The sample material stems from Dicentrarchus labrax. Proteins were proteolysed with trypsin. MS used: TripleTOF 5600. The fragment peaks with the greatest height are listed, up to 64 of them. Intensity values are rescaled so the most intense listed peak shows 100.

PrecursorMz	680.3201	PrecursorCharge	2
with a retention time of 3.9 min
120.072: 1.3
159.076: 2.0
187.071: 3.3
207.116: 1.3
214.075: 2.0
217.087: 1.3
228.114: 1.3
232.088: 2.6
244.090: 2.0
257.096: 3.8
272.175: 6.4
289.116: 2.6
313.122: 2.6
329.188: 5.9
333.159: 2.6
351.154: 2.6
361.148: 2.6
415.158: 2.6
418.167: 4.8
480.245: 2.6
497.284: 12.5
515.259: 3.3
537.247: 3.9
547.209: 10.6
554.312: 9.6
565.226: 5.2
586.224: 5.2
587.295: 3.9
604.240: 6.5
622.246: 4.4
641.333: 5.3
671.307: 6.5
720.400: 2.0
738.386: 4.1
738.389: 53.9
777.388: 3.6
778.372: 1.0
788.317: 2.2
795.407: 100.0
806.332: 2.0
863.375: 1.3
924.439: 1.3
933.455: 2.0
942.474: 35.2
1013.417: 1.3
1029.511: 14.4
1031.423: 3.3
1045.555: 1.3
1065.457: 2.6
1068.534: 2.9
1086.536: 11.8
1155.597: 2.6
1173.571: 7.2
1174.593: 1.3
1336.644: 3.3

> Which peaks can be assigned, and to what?
272.175 [y2], 329.188 [y3], 497.284 [y5], 554.312 [y6], 641.333 [y7], 738.389 [y8], 795.407 [y9], 942.474 [y10], 1029.511 [y11], 515.259 [y11++], 1086.536 [y12], 1173.571 [y13], 587.295 [y13++], 187.071 [b2], 565.226 [b6], 622.246 [b7], 806.332 [b9], 1031.423 [b12], 777.388 [y9-H2O], 778.372 [y9-NH3], 1068.534 [y12-H2O], 547.209 [b6-H2O], 604.240 [b7-H2O], 788.317 [b9-H2O], 1013.417 [b12-H2O], 159.076 [a2], 671.307 [precursor-H2O++]

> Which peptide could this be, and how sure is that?
- GESGSFGPSGPAGPR (confident, 99%)

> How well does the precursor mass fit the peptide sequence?
The theoretical m/z is 680.3180, which gives an error of +3.1 ppm.